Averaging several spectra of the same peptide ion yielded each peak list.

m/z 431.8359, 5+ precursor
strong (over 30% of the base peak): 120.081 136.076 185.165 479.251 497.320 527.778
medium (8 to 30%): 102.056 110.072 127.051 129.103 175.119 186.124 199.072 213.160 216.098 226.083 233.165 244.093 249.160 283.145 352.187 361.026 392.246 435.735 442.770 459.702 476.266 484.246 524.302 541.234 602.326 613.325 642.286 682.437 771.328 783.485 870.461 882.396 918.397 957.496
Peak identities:
mz,ion
110.072,immonium H
129.103,y1-H2O
136.076,immonium Y
249.160,y4²⁺
392.246,y7²⁺
442.770,y8²⁺
479.251,int IYTT
497.320,y4
524.302,y9²⁺
682.437,y6
783.485,y7
882.396,b9
Interpretation: IGDSDIHGSLIYTTGKPRPK, probability 0.90
Modifications: none
Elemental formula: C95H155N27O30
Calculated monoisotopic mass: 2154.1433 Da
Backbone bonds with an ion: 6 of 19

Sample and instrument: Sample from Escherichia coli. Fragmentation mode: HCD.